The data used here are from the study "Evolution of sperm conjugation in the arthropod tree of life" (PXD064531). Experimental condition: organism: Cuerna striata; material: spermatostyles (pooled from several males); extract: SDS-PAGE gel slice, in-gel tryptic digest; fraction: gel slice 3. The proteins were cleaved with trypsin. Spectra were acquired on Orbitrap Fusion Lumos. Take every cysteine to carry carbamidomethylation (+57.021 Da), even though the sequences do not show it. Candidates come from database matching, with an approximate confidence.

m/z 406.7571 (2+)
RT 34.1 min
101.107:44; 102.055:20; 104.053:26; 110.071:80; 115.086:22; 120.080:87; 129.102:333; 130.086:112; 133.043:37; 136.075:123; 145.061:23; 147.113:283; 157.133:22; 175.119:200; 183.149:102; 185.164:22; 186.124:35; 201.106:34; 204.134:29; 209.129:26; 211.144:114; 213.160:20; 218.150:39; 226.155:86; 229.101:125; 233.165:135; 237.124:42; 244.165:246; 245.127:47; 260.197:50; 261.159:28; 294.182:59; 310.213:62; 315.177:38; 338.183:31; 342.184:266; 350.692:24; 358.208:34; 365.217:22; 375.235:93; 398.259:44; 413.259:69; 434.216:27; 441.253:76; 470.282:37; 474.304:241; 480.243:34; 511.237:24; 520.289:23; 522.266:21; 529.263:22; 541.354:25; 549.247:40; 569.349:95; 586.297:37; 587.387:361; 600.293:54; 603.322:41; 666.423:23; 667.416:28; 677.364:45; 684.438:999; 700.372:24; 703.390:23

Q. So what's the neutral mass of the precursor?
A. 811.500 Da = 2 × (m/z − 1.00728).

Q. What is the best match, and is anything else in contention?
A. KPMLVPK
Certainty: good, 90%

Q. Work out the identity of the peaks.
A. 101.107: a1, 104.053: imm. M, 129.102: y1-H2O, 130.086: y1-NH3, 147.113: y1, 209.129: b2-NH3, 226.155: b2, 244.165: y2, 294.182: y5²⁺, 470.282: b4, 541.354: a5, 569.349: b5

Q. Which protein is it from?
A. DUF4776 domain-containing protein (g.10881, A0A1B6GNJ3, Cuerna arida), residues 135 to 141; it is shared, with other genes numbering 1.

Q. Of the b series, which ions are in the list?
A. b2, b4 and b5.